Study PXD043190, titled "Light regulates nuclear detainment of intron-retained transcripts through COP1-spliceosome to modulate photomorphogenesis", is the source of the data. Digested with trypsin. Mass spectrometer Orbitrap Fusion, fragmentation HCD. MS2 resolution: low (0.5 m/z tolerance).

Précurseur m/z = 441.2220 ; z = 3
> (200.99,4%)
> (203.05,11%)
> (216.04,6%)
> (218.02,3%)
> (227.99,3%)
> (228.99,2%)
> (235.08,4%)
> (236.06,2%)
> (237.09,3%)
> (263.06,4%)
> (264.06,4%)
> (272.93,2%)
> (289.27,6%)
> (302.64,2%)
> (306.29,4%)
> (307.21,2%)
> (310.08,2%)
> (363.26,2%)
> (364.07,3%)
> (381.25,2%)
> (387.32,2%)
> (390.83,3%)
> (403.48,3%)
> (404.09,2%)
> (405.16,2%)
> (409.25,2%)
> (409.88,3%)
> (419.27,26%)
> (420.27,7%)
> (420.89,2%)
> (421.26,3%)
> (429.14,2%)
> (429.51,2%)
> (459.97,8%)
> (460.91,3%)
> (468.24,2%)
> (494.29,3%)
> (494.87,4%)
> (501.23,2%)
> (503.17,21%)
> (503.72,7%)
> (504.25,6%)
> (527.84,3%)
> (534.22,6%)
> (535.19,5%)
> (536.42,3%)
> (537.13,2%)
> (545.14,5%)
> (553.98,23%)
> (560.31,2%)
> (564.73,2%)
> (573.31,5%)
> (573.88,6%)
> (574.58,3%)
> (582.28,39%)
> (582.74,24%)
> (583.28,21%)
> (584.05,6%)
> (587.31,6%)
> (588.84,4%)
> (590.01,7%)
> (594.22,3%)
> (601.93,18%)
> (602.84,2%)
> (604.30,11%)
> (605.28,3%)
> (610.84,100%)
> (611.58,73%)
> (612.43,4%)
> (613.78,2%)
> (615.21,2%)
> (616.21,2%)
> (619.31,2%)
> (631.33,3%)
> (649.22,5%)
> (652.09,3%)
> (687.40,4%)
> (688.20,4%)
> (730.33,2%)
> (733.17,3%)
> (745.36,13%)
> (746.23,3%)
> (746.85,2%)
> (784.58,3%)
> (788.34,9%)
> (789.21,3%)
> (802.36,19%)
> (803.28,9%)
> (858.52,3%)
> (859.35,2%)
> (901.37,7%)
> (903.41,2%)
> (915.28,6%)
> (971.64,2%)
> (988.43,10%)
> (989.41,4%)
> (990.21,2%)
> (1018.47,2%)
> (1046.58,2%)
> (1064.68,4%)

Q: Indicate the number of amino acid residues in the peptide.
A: A total of 12 residues.

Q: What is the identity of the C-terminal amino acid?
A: Arginine (R).

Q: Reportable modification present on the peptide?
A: No.

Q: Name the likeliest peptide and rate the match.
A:
1) TGGTSLRDDIMR	0.99

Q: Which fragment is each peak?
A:
  216.04 b3
  404.09 b5
  419.27 y3
  420.27 y3 isotope
  503.17 y8++
  534.22 y4
  553.98 y9++
  582.28 y10++
  601.93 y11-H2O++
  610.84 y11++
  649.22 y5
  788.34 b8
  789.21 b8 isotope
  903.41 b9
  988.43 y8-NH3 or a10

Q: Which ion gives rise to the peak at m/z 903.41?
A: m/z 903.41 corresponds to b9, i.e. the first 9 residues (TGGTSLRDD), charge 1+.

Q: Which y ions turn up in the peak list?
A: y3, y4, y5, y8, y9, y10 and y11.

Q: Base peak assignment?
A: Identity of m/z 610.84: y11++ - the last 11 residues (GGTSLRDDIMR), charge 2+.